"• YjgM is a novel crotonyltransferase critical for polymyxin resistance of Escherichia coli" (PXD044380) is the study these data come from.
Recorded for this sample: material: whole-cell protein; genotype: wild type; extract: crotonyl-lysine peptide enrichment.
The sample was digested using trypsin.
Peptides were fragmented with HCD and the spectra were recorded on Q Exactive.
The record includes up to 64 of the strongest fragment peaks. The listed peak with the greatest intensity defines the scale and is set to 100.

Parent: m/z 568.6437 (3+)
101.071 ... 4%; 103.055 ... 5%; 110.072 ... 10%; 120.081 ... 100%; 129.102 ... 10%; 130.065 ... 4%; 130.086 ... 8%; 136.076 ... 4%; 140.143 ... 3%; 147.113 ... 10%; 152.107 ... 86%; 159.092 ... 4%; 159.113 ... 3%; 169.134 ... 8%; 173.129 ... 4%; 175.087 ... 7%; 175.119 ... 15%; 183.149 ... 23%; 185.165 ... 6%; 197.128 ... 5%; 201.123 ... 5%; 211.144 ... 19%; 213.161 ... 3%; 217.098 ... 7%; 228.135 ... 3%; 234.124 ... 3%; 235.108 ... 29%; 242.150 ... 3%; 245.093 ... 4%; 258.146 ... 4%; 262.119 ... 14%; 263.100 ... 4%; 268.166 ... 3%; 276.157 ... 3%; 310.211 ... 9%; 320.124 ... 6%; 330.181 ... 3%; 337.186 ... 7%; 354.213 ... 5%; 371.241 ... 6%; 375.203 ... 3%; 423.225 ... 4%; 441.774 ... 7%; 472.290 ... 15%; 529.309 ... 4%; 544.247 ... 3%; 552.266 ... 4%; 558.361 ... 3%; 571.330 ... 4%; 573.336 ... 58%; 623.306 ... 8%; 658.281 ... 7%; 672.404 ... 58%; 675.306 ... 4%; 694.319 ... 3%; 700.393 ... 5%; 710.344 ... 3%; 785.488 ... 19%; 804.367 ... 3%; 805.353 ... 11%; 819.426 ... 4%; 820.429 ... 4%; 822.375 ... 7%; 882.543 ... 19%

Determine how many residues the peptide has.
Residue count: 14.

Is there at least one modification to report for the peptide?
Yep: crotonylation on K13.

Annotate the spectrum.
- 175.119: y(1)
- 371.241: y(2)
- 472.290: y(3)
- 573.336: y(4)
- 672.404: y(5)
- 785.488: y(6)
- 882.543: y(7)
- 441.774: y(7)²⁺
- 262.119: b(2)
- 375.203: b(3)
- 675.306: b(6)
- 822.375: b(7)
- 354.213: y(2)-NH3
- 228.135: y(3)-NH3²⁺
- 245.093: b(2)-NH3
- 658.281: b(6)-NH3
- 804.367: b(7)-H2O
- 805.353: b(7)-NH3
- 234.124: a(2)
- 173.129: VT-CO internal
- 183.149: PL-CO internal
- 185.165: LV-CO internal
- 201.123: VT internal
- 211.144: PL internal
- 213.161: LV internal
- 242.150: LQ internal
- 310.211: PLV internal
- 320.124: DGF internal
- 101.071: imm(Q)
- 120.081: imm(F)

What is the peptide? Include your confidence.
FNLQDGFPLVTTK(+68.03)R
Match probability: 99%

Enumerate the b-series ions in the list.
b2, b3, b6 and b7.

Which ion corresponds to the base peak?
m/z 120.081: imm(F), the immonium ion of phenylalanine.

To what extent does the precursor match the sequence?
Since the calculated m/z is 568.6420, the error works out to +2.9 ppm.